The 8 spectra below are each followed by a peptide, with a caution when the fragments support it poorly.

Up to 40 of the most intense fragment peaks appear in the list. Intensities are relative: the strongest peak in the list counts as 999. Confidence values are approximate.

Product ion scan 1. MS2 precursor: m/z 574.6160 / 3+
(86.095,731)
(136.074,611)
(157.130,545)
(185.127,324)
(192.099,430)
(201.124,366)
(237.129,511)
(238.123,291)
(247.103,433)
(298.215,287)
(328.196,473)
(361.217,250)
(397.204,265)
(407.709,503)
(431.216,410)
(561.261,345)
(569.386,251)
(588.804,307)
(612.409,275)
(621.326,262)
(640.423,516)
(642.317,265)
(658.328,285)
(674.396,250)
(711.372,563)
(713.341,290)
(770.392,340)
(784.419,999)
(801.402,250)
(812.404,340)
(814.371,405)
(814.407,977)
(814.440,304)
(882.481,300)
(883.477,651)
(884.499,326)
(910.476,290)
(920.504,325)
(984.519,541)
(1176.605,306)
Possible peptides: unknown

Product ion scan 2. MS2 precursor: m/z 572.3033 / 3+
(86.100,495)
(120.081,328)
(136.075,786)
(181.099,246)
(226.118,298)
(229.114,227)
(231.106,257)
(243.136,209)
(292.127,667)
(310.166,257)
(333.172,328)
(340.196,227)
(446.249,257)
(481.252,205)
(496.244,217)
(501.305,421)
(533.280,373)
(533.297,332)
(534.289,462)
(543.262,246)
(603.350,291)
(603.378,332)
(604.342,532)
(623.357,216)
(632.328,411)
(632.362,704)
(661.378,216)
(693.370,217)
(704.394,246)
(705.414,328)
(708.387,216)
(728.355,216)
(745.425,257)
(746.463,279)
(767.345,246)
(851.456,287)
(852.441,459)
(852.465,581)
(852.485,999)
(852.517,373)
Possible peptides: unidentified

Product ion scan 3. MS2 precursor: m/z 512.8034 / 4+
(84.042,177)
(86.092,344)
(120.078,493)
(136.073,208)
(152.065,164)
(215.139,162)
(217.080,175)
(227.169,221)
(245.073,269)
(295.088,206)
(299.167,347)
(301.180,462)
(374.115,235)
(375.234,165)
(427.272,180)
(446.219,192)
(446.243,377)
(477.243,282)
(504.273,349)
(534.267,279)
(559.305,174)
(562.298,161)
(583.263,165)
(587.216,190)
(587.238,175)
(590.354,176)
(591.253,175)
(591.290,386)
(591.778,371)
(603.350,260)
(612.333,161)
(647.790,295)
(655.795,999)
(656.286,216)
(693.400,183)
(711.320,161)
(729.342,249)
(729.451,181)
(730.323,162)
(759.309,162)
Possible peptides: no reliable match

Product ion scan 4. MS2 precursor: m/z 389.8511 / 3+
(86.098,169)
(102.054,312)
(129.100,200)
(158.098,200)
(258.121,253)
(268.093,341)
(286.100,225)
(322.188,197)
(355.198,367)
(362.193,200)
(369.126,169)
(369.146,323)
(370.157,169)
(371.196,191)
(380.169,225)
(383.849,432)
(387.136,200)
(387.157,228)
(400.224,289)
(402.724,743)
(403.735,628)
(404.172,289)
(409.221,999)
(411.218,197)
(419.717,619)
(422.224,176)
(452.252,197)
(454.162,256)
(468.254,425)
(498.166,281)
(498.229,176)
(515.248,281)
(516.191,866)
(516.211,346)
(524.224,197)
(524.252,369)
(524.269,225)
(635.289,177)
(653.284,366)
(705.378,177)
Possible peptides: {"RKDDEDSFR": "tentative, 55%", "something else": "tentative, 45%"}
Peak identities: 322.188 = y2, 409.221 = y3, 524.252 = y4, 653.284 = y5, 400.224 = b3, 515.248 = b4, 380.169 = b6++, 635.289 = y5-H2O, 498.229 = b4-NH3, 383.849 = prec-H2O+++, 102.054 = imm E

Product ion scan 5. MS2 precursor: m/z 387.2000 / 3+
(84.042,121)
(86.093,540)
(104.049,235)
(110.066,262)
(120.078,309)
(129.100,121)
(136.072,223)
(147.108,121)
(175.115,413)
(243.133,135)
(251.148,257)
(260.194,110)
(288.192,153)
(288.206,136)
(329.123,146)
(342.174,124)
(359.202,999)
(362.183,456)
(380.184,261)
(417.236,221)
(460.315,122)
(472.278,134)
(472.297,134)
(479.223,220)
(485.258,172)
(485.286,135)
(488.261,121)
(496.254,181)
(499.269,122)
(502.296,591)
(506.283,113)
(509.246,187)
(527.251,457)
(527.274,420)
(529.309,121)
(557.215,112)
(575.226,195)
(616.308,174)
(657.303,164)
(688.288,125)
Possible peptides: {"HLEFMNQLK": "tentative, 50%", "something else": "tentative, 50%"}
Peak identities: 260.194 = y2, 502.296 = y4, 251.148 = b2, 527.251 = b4, 616.308 = y5-NH3, 362.183 = b3-H2O, 509.246 = b4-H2O, 499.269 = a4

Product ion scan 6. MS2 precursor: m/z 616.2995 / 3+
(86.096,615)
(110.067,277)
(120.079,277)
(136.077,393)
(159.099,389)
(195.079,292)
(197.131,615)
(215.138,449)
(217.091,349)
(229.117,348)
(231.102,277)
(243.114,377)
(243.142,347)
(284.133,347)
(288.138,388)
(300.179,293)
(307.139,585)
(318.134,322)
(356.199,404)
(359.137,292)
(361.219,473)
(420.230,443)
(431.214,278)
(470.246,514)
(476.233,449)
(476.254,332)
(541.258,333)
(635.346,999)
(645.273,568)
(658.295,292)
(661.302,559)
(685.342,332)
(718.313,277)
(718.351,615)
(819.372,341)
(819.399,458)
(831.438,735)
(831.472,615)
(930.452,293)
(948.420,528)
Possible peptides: {"ELLELDSVETGGQDSVR": "good, 85%", "something else": "speculative, 15%"}
Peak identities: 361.219 = y3, 476.254 = y4, 718.351 = y7, 819.399 = y8, 948.420 = y9, 215.138 = a2, 86.096 = imm L/I

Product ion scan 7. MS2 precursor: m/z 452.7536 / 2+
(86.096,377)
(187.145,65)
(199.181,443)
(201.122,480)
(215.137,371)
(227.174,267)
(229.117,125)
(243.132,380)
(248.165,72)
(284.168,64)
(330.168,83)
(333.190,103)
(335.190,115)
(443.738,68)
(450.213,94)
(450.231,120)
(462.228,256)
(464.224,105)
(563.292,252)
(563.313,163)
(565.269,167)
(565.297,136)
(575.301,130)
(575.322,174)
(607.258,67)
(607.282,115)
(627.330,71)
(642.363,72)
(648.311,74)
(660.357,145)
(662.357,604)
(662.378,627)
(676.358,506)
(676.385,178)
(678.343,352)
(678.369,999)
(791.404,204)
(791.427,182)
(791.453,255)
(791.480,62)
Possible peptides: {"LEVLDSTK": "good, 90%"}
Peak identities: 248.165 = y2, 335.190 = y3, 450.213 = y4, 563.313 = y5, 662.378 = y6, 791.404 = y7, 243.132 = b2, 215.137 = a2, 443.738 = prec-H2O++, 86.096 = imm L/I

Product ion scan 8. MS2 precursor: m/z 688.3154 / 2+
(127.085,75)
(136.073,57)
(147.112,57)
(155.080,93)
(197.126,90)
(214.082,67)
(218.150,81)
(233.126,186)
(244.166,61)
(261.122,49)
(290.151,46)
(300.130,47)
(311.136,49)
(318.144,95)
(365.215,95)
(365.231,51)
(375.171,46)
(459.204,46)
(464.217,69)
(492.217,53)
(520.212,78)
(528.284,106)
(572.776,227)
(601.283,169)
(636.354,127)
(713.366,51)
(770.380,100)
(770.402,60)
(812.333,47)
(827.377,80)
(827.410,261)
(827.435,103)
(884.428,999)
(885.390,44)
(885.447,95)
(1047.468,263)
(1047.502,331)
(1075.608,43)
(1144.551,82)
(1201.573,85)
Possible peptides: no confident match

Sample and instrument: In terms of species, the sample is from Homo sapiens. One-shot shotgun proteome profiling of a human induced pluripotent stem cell line without prefractionation, using a long monolithic silica C18 capillary column and a long gradient. Measurements were made in triplicate to build a customised protein database. Tryptic digest of 4 µg cell lysate injected directly onto a 2 m, 100 µm i.d. monolithic silica C18 capillary column; 8 h gradient at 500 nL/min; TripleTOF 5600. Proteins were subjected to digestion with trypsin. Data were collected on TripleTOF 5600.